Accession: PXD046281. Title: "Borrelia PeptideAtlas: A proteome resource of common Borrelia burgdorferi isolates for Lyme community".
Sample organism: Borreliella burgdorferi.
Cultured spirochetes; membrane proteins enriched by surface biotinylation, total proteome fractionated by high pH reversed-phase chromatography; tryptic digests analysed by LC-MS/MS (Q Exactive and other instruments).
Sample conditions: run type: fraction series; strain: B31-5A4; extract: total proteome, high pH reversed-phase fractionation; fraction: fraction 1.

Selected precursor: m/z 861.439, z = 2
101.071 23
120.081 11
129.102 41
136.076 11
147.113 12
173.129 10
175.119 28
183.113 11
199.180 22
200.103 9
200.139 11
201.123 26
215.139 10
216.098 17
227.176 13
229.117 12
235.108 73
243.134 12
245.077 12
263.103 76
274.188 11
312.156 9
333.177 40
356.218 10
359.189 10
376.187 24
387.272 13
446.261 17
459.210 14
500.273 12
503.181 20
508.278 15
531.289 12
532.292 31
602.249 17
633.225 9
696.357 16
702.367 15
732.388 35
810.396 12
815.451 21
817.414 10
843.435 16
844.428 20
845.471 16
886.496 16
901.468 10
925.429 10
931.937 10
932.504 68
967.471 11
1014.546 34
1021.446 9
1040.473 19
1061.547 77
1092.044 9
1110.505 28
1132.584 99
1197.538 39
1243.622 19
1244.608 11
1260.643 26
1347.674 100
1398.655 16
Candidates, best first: unidentified